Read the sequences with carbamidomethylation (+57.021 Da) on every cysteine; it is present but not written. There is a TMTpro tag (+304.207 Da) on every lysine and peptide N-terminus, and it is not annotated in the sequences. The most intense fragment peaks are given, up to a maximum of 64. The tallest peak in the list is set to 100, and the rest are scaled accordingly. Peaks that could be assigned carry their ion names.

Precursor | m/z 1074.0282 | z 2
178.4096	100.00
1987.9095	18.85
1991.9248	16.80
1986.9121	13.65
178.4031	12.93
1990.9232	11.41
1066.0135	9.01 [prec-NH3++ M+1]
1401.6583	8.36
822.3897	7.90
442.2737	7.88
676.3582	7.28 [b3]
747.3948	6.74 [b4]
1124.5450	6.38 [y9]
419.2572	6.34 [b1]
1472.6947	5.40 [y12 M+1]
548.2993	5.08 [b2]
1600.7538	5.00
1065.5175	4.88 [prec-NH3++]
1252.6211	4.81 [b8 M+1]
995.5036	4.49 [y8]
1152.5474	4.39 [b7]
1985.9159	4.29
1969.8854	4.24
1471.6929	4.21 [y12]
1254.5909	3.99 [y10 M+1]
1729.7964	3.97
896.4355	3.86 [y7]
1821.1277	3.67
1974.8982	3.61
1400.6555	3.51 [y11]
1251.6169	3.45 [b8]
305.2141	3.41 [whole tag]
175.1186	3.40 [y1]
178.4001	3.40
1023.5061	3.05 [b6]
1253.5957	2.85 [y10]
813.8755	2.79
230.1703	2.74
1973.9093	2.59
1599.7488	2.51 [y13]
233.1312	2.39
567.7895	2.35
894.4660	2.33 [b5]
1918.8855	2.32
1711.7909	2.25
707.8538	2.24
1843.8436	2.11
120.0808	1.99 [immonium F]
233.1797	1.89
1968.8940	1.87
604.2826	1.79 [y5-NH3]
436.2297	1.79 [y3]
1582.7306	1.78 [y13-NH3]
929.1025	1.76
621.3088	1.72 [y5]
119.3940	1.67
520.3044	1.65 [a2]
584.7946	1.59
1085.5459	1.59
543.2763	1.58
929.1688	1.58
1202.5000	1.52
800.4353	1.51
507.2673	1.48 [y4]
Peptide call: NEQAFEEVFQNANFR 99%
Modifications: only the fixed ones; Theoretical neutral mass: 2146.0404 Da; Cleavages seen: 12 of 14; Protein: Replication protein A 70 kDa DNA-binding subunit (RPA1, P27694); Position in protein: 554-568; Species: Homo sapiens; Measured neutral mass: 2146.042 Da

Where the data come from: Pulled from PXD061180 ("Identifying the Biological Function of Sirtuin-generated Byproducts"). The biological source of the sample is Homo sapiens. HCT116 NP-40 lysates treated 30 min with 1 mM metabolite or water, heated 48-58 °C, soluble fraction pooled, SP3 trypsin/LysC digestion, TMTpro labelling, basic RP fractionation (12 fractions), nanoLC-MS/MS on Orbitrap Fusion Lumos, HCD MS2. The peptides come from proteins digested with trypsin. Data were collected with HCD fragmentation on Orbitrap Fusion Lumos.